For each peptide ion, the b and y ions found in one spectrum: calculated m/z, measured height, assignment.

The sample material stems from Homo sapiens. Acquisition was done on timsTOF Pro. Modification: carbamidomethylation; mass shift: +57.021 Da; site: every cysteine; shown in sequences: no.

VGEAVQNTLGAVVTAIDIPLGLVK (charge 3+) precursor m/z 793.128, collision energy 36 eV
626.424[73] [y6]
739.508[50] [y7]
854.535[56] [y8]
912.479[53] [b9]
967.619[36] [y9]
969.500[20] [b10]
1038.656[54] [y10]
1040.537[83] [b11]
1139.605[100] [b12]
1139.703[88] [y11]
1238.772[23] [y12]

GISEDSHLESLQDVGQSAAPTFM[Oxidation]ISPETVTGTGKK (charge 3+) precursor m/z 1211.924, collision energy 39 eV
890.961[71] [y17(2+)]
968.432[100] [b9]
1104.589[54] [y11]
1168.548[77] [b11]
1217.674[80] [y12]

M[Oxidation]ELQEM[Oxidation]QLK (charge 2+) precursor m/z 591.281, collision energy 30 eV
260.197[31] [y2]
277.085[59] [b2]
388.255[27] [y3]
390.169[100] [b3]
518.228[26] [b4]
535.291[43] [y4]
647.271[24] [b5]
664.333[36] [y5]
792.392[50] [y6]
794.306[18] [b6]
905.476[60] [y7]
922.365[22] [b7]
1034.519[21] [y8]
1035.448[21] [b8]

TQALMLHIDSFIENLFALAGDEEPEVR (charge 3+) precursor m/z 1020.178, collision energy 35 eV
500.283[100] [y4]
629.318[60] [b11(2+)]
629.325[55] [y5]
666.825[21] [y12(2+)]
685.860[84] [b12(2+)]
758.368[34] [y6]
807.403[62] [b14(2+)]
863.945[44] [b15(2+)]
873.395[31] [y7]
901.452[58] [y16(2+)]
930.416[55] [y8]
937.479[52] [b16(2+)]
972.998[53] [b17(2+)]
1001.453[71] [y9]
1018.502[6] [y18(2+)]
1029.540[47] [b18(2+)]
1065.059[5] [b19(2+)]
1093.569[29] [b20(2+)]
1114.537[65] [y10]
1185.575[30] [y11]
1215.604[69] [b22(2+)]
1332.643[28] [y12]
1393.173[46] [b25(2+)]

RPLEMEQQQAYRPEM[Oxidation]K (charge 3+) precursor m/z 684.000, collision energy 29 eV
294.148[100] [y2]
496.288[43] [b4]
506.748[15] [b8(2+)]
520.244[83] [y4]
583.785[64] [y9(2+)]
627.328[52] [b5]
676.345[40] [y5]
756.371[85] [b6]
839.408[29] [y6]
910.445[34] [y7]

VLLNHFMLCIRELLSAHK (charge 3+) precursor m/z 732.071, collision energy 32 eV
213.160[47] [b2]
326.244[61] [b3]
699.381[68] [b11(2+)]
934.985[70] [y15(2+)]
991.527[100] [y16(2+)]
1048.069[50] [y17(2+)]

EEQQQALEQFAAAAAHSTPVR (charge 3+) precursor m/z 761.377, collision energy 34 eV
387.151[55] [b3]
472.288[46] [y4]
490.767[62] [y10(2+)]
515.210[40] [b4]
526.286[64] [y11(2+)]
559.320[75] [y5]
643.268[61] [b5]
663.849[69] [y13(2+)]
696.379[38] [y6]
714.305[34] [b6]
728.371[85] [y14(2+)]
767.416[42] [y7]
784.913[100] [y15(2+)]
820.431[49] [y16(2+)]
838.453[20] [y8]
884.460[30] [y17(2+)]
909.490[40] [y9]
948.490[66] [y18(2+)]
956.432[5] [b8]
980.527[38] [y10]
1051.564[34] [y11]
1084.491[23] [b9]

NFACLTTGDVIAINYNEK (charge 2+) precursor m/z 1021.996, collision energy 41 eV
333.156[38] [b3]
493.186[46] [b4]
553.262[40] [y4]
606.270[23] [b5]
667.305[100] [y5]
707.318[79] [b6]
780.389[36] [y6]
808.366[31] [b7]
851.426[45] [y7]
964.510[27] [y8]
980.414[18] [b9]
1079.483[24] [b10]
1178.605[23] [y10]
1192.567[39] [b11]
1235.627[34] [y11]
1263.604[15] [b12]
1336.674[11] [y12]
1376.688[10] [b13]
1437.722[16] [y13]

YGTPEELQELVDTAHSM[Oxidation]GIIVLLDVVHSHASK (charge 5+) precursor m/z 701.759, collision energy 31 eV
529.273[11] [y5]
546.793[56] [y10(2+)]
548.235[29] [b5]
603.336[49] [y11(2+)]
666.332[35] [y6]
677.278[39] [b6]
790.362[31] [b7]
794.464[100] [y15(2+)]
864.469[14] [y8]
918.420[40] [b8]
1047.463[12] [b9]

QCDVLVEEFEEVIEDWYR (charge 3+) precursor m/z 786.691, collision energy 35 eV
503.192[60] [b4]
616.276[60] [b5]
715.344[54] [b6]
768.331[72] [y5]
844.387[82] [b7]
881.415[100] [y6]
973.430[66] [b8]
977.975[61] [y15(2+)]
980.484[23] [y7]
1109.526[79] [y8]
1378.583[30] [b11]

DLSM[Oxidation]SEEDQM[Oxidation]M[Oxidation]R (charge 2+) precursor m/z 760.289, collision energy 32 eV
229.118[23] [b2]
469.190[28] [y3]
597.248[100] [y4]
679.260[20] [b6]
970.360[23] [y7]
1057.392[63] [y8]

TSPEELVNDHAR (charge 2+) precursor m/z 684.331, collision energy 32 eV
383.215[100] [y3]
415.182[33] [b4]
544.225[51] [b5]
612.285[95] [y5]
657.309[43] [b6]
711.353[55] [y6]
756.377[33] [b7]
824.437[7] [y7]
953.480[51] [y8]
1082.522[17] [y9]
1179.575[47] [y10]
1193.543[7] [b11]